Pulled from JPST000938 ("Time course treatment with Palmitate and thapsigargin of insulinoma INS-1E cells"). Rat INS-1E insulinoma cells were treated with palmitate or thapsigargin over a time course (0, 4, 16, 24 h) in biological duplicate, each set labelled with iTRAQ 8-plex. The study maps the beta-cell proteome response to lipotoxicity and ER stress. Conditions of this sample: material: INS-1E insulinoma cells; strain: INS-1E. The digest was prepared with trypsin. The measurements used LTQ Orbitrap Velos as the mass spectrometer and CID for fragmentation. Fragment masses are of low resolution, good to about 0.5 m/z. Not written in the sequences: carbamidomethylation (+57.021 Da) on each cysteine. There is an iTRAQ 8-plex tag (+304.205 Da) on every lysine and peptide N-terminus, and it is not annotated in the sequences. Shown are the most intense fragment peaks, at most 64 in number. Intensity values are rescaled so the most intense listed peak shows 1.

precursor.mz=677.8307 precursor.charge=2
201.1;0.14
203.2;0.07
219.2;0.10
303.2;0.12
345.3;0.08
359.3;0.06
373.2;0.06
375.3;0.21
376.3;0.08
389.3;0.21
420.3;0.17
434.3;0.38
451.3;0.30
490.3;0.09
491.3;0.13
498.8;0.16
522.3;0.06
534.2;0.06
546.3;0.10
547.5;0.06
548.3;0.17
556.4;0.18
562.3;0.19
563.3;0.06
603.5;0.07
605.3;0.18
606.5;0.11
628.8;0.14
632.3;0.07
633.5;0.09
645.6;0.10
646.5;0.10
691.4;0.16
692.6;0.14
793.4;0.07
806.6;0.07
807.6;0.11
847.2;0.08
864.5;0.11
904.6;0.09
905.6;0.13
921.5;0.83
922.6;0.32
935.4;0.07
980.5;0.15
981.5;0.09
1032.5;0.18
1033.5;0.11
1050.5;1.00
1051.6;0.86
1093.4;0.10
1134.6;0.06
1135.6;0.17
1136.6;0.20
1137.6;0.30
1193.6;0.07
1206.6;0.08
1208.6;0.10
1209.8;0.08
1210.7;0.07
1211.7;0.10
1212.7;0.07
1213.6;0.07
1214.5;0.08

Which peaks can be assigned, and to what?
{"y(3)": 375.3, "y(6)": 793.4, "y(7)": 864.5, "y(8)": 921.5, "b(1)": 434.3, "b(2)": 491.3, "b(3)": 562.3, "b(4)": 691.4, "b(6)": 980.5, "a(3)": 534.2, "b(3) iso1": 563.3, "y(8) iso1": 922.6, "b(6) iso1": 981.5}

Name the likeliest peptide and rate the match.
EGAECELSR, secure, 99%

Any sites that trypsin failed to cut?
None.

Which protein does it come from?
Stromal interaction molecule 2 (Stim2, A0A8I6A6S4, Rattus norvegicus), residues 375 to 383.